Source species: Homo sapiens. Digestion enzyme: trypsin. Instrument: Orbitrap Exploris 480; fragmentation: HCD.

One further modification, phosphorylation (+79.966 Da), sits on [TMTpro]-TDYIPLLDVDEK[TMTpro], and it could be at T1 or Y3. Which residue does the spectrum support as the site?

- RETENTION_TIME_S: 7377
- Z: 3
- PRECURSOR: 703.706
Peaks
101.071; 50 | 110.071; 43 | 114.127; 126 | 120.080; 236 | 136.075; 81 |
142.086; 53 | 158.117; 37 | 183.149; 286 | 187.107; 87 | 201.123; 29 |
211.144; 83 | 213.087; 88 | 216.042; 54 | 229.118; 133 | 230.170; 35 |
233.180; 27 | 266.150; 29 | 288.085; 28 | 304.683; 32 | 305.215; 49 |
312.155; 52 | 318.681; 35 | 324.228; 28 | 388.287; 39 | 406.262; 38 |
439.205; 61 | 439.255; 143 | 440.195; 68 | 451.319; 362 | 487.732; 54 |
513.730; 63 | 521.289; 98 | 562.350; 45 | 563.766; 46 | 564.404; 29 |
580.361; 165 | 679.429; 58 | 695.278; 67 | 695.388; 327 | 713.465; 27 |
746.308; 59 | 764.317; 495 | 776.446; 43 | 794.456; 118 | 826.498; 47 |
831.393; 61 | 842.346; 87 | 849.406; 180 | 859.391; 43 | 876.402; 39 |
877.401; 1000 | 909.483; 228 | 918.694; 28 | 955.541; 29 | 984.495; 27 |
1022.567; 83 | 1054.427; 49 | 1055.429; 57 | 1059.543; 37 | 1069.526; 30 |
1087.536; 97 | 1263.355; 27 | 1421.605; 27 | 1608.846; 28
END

Judged by b1 at 406.262 and b2 at 521.289, the fit is to Y3 and not to T1. Y3 carries the modification: [TMTpro]-TDY[Phospho]IPLLDVDEK[TMTpro].

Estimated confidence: 99%
Identified fragments:
ion	m/z
b4	877.40
b3	764.32
y1	451.32
y3	695.39
int IP-CO	183.15
y5	909.48
a4	849.41
y2	580.36
int PLLD	439.26
int LD	229.12
y4	794.46
b2	521.29
b6	1087.54
int IP	211.14
y6	1022.57
Imm-Y	136.08
b3-H2O	746.31
Imm-Y(ph)	216.04
tag ion	305.22
y2-H2O	562.35
b4-H2O	859.39
y4-H2O	776.45
b1	406.26
a6	1059.54
b6-H2O	1069.53
int LD-CO	201.12
int IPL	324.23